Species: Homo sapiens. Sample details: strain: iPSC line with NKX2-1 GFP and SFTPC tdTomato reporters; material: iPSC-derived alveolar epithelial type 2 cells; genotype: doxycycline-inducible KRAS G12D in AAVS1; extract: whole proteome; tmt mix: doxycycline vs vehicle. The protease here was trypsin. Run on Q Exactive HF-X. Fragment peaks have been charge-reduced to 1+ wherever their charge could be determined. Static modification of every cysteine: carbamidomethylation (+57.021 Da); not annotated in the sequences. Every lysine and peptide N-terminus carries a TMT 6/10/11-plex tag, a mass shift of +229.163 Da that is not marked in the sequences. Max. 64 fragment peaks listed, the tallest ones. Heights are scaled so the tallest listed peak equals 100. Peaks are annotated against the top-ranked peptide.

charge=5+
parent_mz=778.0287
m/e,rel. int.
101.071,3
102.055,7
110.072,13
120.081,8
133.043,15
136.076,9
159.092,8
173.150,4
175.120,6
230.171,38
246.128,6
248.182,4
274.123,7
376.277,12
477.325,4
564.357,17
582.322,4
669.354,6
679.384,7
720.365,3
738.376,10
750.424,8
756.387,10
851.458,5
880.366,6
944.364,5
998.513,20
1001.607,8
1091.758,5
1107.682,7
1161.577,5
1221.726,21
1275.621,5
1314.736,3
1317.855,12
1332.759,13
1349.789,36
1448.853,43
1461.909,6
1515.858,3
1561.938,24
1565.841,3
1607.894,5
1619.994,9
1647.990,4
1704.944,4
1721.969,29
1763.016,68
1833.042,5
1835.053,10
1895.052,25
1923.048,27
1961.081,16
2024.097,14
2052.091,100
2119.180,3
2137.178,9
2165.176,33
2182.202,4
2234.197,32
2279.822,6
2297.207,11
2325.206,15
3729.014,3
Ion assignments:
ion	m/z
immonium Q	101.071
immonium E	102.055
immonium F	120.081
immonium C(cam)	133.043
immonium W	159.092
intact tag	230.171
internal-LC-CO	246.128
internal-LC	274.123
y1	376.277
y2	477.325
y3	564.357
y4	679.384
y5	750.424
b3	1091.758
y6	1107.682
y7	1221.726
b5	1317.855
y8-NH3	1332.759
y8	1349.789
y9	1448.853
b7	1461.909
y10	1561.938
a8	1619.994
b8	1647.990
y11-NH3	1704.944
y11	1721.969
b9	1763.016
y12	1835.053
a10	1895.052
b10	1923.048
a11	2024.097
b11	2052.091
a12	2137.178
b12	2165.176
a13	2297.207
b13	2325.206
Sequence: FKKPEGSWDCELCLVQNKADSTK
Posterior probability: 99%
Mods: only the fixed ones | Formula: C158[13C]20H286N37[15N]5O49S2 | Calculated mass: 3885.1143 Da | Backbone bonds with an ion: 18 of 22 | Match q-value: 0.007 | Protein match: Nuclear pore complex protein Nup153 (NUP153, P49790) | Protein positions: 848-870 | Measured neutral mass: 3885.107 Da | Residues the ladder does not order: F1-K3, P4-E5, G6-S7